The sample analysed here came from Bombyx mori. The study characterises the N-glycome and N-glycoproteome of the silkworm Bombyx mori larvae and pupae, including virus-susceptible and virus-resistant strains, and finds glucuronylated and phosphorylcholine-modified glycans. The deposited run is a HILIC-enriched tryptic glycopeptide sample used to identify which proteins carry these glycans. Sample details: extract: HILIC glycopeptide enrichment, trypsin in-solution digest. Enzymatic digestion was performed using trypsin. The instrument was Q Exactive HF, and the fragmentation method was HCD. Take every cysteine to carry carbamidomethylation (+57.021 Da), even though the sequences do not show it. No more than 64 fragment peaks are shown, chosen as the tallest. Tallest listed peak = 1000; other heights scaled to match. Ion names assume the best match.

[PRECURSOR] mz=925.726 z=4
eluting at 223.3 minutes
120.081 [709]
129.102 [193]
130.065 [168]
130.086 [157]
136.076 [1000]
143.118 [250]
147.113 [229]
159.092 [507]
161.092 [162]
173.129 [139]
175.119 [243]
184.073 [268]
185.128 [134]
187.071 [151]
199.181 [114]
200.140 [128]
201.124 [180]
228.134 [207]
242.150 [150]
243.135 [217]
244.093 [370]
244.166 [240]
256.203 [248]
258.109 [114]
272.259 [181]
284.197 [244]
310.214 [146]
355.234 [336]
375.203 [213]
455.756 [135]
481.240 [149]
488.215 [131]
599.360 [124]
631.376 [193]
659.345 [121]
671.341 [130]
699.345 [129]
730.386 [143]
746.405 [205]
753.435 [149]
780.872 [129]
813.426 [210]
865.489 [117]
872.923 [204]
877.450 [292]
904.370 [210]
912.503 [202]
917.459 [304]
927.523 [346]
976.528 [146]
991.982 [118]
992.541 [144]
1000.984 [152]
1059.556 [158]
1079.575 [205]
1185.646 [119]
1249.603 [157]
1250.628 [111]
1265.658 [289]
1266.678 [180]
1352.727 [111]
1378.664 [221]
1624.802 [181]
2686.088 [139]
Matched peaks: 147.113 = y1, 631.376 = y6, 746.405 = y7, 992.541 = y9, 1079.575 = y10, 1265.658 = y11, 1000.984 = y18^2+, 488.215 = b4, 129.102 = y1-H2O, 130.086 = y1-NH3, 991.982 = y18-H2O^2+, 242.150 = int. LAG, 258.109 = int. AGE, 310.214 = int. PIV, 120.081 = imm(F), 136.076 = imm(Y), 159.092 = imm(W)
Best hit: WEATPIVLELAEYLAGESSDLFWSFVDGINSLK (90%)
Mods: none; Formula: C173H255N37O53; Theoretical neutral mass: 3698.8396 Da; Cleavages seen: 8 of 32; Protein: UDP-glucose:glycoprotein glucosyltransferase (A0A8R2R505); Location: 46-78; Organism: Bombyx mori; Observed mass: 3698.875 Da